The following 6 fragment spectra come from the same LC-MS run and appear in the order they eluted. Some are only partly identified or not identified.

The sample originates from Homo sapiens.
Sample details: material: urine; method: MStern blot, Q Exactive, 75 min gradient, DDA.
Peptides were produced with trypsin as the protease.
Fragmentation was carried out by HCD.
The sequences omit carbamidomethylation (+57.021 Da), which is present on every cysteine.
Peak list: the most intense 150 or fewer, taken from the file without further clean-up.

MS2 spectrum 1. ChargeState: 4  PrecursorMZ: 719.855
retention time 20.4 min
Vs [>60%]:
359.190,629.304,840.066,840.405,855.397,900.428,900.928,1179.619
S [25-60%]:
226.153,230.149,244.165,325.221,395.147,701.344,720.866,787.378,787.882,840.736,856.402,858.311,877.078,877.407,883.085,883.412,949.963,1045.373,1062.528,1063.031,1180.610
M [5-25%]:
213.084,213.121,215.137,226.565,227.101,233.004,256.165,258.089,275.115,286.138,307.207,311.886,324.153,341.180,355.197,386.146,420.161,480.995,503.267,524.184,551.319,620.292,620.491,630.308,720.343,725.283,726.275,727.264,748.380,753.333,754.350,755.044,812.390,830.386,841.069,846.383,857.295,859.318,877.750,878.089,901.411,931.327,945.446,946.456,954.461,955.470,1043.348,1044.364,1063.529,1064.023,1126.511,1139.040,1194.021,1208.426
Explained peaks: 244.165 y2 +PK, 629.304 y5 +PCQ, 855.397 y7 +PE, 954.461 y8 +V, 1179.619 y10 +PK, 787.378 y13^2+ +PCH, 900.428 y15^2+ +PE, 949.963 y16^2+ +V, 1062.528 y18^2+ +PK, 840.066 y21^3+ +PCH, 630.308 y21^4+, 883.085 y22^3+ +E, 230.149 b2 +TK, 359.190 b3 +E, 753.333 b6 +PCH, 226.153 y2-18, 355.197 y3-17, 213.121 b2-17, 341.180 b3-18, 227.101 EP internal, 258.089 PC internal, 324.153 PEP internal, 325.221 PKV internal, 386.146 PCQ internal, 395.147 PCH internal, 551.319 PKVPE internal, 620.292 PCHPK internal, 840.405 y21^3+ iso1, 840.736 y21^3+ iso2, 841.069 y21^3+ iso3, 856.402 y7 iso1, 883.412 y22^3+ iso1, 900.928 y15^2+ iso1, 955.470 y8 iso1, 1063.031 y18^2+ iso1, 1063.529 y18^2+ iso2, 1064.023 y18^2+ iso3
Candidate: TKEPCHPKVPEPCHPKVPEPCQPK, probability 0.90

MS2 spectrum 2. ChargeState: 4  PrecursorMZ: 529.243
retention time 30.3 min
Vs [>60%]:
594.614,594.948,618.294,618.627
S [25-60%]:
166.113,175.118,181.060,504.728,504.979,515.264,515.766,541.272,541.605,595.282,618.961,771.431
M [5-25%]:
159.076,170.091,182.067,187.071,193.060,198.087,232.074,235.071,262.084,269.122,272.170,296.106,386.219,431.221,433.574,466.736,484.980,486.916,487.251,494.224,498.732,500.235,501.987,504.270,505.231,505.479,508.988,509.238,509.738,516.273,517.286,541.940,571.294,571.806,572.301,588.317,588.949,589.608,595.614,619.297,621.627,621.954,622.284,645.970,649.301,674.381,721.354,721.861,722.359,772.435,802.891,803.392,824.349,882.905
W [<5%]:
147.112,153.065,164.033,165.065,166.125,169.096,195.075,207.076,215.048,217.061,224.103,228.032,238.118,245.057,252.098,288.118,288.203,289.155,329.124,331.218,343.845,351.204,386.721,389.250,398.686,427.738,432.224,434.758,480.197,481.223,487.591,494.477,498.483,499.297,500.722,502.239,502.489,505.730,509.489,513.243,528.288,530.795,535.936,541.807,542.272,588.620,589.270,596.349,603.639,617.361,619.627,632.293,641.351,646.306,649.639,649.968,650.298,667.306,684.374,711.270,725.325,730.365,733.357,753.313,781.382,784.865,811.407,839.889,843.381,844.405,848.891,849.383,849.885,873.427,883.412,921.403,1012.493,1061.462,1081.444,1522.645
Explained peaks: 175.118 y1 +R, 331.218 y2 +R, 166.113 y2^2+, 517.286 y4 +GE, 588.317 y5 +A, 351.204 y6^2+ +I, 431.221 y7^2+ +C, 466.736 y8^2+ +A, 515.264 y9^2+ +P, 343.845 y9^3+, 571.806 y10^2+ +I, 433.574 y11^3+ +R, 486.916 y12^3+ +C, 811.407 y13^2+ +Y, 541.272 y13^3+, 594.614 y14^3+ +C, 618.294 y15^3+ +A, 667.306 y16^3+ +M[+15.9949], 262.084 b2 +NM[+15.9949], 571.294 y5-17, 684.374 y6-17, 844.405 y7-17, 1012.493 y9-17, 641.351 y11-17^2+, 721.354 y12-17^2+, 802.891 y13-17^2+, 882.905 y14-17^2+, 198.087 b2-64, 245.057 b2-17, 269.122 b3-64, 513.243 precursor-64^4+, 159.076 GE-28 internal, 169.096 PA internal, 187.071 GE internal, 232.074 AC internal, 329.124 PAC internal, 480.197 YCR internal, 487.251 y12^3+ iso1, 515.766 y9^2+ iso1, 541.605 y13^3+ iso1, 541.940 y13^3+ iso2, 542.272 y13^3+ iso3, 572.301 y5-17 iso1, 594.948 y14^3+ iso1, 595.282 y14^3+ iso2, 595.614 y14^3+ iso3, 618.627 y15^3+ iso1, 618.961 y15^3+ iso2, 619.297 y15^3+ iso3, 721.861 y12-17^2+ iso1, 722.359 y12-17^2+ iso2, 803.392 y13-17^2+ iso1, 883.412 y14-17^2+ iso1
Candidate: NM[+15.9949]ACYCRIPACIAGERR, probability 0.99

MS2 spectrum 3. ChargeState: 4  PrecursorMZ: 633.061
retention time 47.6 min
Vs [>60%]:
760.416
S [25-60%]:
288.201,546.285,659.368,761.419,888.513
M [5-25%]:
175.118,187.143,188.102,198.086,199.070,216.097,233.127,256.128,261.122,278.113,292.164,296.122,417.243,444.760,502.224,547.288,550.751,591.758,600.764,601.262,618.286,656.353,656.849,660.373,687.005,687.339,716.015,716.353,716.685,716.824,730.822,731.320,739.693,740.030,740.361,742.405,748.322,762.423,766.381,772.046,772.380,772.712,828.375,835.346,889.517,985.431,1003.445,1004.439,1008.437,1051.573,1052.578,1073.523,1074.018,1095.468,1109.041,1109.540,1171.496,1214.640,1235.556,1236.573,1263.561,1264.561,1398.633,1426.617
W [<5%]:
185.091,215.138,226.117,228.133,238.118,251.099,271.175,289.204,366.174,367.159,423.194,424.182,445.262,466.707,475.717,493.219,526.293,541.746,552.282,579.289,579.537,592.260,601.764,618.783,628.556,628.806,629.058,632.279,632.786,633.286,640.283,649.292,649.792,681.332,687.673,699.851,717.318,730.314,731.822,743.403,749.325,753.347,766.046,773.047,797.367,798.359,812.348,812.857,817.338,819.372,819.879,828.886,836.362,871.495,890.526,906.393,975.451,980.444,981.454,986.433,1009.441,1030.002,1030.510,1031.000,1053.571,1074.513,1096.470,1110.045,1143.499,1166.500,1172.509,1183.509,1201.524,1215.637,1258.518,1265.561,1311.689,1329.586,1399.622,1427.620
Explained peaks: 175.118 y1 +R, 288.201 y2 +L, 417.243 y3 +E, 546.285 y4 +E, 659.368 y5 +I, 760.416 y6 +T, 888.513 y7 +K, 444.760 y7^2+, 1051.573 y8 +Y, 526.293 y8^2+, 1214.640 y9 +Y, 1311.689 y10 +P, 656.353 y10^2+, 1030.002 y16^2+, 687.005 y16^3+, 1073.523 y17^2+ +S, 716.015 y17^3+, 1109.041 y18^2+ +A, 739.693 y18^3+, 772.046 y19^3+ +P, 579.289 y19^4+, 216.097 b2 +QS, 271.175 y2-17, 742.405 y6-18, 198.086 b2-18, 199.070 b2-17, 296.122 b3-17, 366.174 b4-18, 367.159 b4-17, 475.717 b9-18^2+, 600.764 b11-18^2+, 649.292 b12-18^2+, 730.822 b13-18^2+, 812.348 b14-18^2+, 188.102 a2, 628.556 precursor-18^4+, 628.806 precursor-17^4+, 185.091 SP internal, 187.143 TI-28 internal, 215.138 TI internal, 233.127 PY-28 internal, 238.118 SPA-18 internal, 251.099 YS internal, 256.128 SPA internal, 261.122 PY internal, 292.164 YK internal, 424.182 PYY internal, 552.282 PYYK internal, 748.322 PERDYS internal, 289.204 y2 iso1, 445.262 y7^2+ iso1, 547.288 y4 iso1, 579.537 y19^4+ iso1, 601.262 b11-18^2+ iso1, 601.764 b11-18^2+ iso2, 629.058 precursor-17^4+ iso1, 649.792 b12-18^2+ iso1, 656.849 y10^2+ iso1, 660.373 y5 iso1, 687.339 y16^3+ iso1, 687.673 y16^3+ iso2, 716.353 y17^3+ iso1, 716.685 y17^3+ iso2, 731.320 b13-18^2+ iso1, 731.822 b13-18^2+ iso2, 740.030 y18^3+ iso1, 740.361 y18^3+ iso2, 743.403 y6-18 iso1, 749.325 PERDYS internal iso1, 761.419 y6 iso1, 762.423 y6 iso2, 772.380 y19^3+ iso1, 772.712 y19^3+ iso2, 773.047 y19^3+ iso3, 889.517 y7 iso1, 890.526 y7 iso2, 1030.510 y16^2+ iso1, 1052.578 y8 iso1, 1074.018 y17^2+ iso1, 1074.513 y17^2+ iso2, 1109.540 y18^2+ iso1, 1110.045 y18^2+ iso2, 1215.637 y9 iso1
Candidate: QSPASPERDYSPYYKTIEELR, probability 0.99

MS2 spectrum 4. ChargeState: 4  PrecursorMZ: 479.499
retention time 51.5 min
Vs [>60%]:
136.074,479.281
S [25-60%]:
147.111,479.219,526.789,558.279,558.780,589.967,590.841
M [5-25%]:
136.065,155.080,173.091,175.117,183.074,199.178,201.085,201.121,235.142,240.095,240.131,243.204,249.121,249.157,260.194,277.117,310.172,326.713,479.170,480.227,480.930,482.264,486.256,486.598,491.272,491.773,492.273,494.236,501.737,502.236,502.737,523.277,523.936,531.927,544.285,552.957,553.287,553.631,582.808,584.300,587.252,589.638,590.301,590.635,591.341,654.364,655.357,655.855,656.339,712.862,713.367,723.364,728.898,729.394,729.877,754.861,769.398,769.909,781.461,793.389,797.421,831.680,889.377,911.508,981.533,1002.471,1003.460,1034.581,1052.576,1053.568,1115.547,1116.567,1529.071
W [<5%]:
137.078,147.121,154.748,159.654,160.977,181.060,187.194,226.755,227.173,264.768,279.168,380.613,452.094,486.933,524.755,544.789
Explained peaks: 147.111 y1 +K, 260.194 y2 +L, 326.713 y5^2+ +VRH, 781.461 y6 +E, 981.533 y8 +AE, 491.272 y8^2+, 1052.576 y9 +A, 526.789 y9^2+, 590.841 y10^2+ +K, 655.357 y11^2+ +E, 728.898 y12^2+ +F, 486.256 y12^3+, 552.957 y14^3+ +AE, 482.264 y8-18^2+, 491.773 y8^2+ iso1, 492.273 y8^2+ iso2, 553.287 y14^3+ iso1, 591.341 y10^2+ iso1, 655.855 y11^2+ iso1
Candidate: [+43.0058]-SQAEFEKAAEEVRHLK, probability 0.99

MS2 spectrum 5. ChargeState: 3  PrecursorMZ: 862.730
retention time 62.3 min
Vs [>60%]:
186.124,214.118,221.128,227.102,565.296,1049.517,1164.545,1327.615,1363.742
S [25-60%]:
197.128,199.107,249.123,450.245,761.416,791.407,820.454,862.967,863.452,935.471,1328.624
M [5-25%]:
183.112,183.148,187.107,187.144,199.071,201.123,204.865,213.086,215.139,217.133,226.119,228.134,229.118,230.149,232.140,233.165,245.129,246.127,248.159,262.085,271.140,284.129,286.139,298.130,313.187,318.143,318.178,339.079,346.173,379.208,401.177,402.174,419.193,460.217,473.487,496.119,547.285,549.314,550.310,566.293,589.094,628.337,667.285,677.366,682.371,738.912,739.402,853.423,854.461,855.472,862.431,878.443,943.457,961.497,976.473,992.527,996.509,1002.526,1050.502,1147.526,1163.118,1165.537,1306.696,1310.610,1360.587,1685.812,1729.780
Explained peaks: 232.140 y2 +GR, 379.208 y3 +F, 450.245 y4 +A, 549.314 y5 +V, 677.366 y6 +Q, 791.407 y7 +N, 878.443 y8 +S, 935.471 y9 +G, 1049.517 y10 +N, 1164.545 y11 +D, 1327.615 y12 +Y, 214.118 b2 +NV, 313.187 b3 +V, 1147.526 y11-17, 186.124 a2, 346.173 PFT internal, 402.174 TNW internal, 460.217 PFTN internal, 1328.624 y12 iso1
Candidate: NVVDGQPFTNWYDNGSNQVAFGR via the M+1 peak, probability 0.65; alternatively NVVDGQPFTN[+0.9840]WYDNGSNQVAFGR, probability 0.15; alternatively NVVDGQ[+0.9840]PFTNWYDNGSNQVAFGR, probability 0.10

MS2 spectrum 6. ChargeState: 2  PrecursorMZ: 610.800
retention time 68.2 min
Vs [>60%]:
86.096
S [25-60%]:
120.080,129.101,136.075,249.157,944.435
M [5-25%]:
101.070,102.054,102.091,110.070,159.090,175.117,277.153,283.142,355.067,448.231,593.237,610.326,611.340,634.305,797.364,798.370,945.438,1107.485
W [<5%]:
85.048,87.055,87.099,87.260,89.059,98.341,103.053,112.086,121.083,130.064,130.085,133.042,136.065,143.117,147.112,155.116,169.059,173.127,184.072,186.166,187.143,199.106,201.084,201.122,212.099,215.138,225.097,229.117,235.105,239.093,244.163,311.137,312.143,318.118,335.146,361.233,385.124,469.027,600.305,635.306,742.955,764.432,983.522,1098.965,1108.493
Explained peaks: 175.117 y1 +R, 335.146 y2 +C, 448.231 y3 +L, 634.305 y4 +W, 797.364 y5 +Y, 944.435 y6 +F, 277.153 b2 +IY, 318.118 y2-17, 249.157 a2, 283.142 YF-28 internal, 311.137 YF internal, 86.096 immonium L/I, 112.086 immonium R-17, 120.080 immonium F, 133.042 immonium C(cam), 136.075 immonium Y, 159.090 immonium W, 87.099 immonium L/I iso1, 121.083 immonium F iso1, 635.306 y4 iso1, 798.370 y5 iso1, 945.438 y6 iso1
Candidate: IYFYWLCR, probability 0.65; alternatively IYFYWICR, probability 0.35
Leucine and isoleucine cannot be told apart here.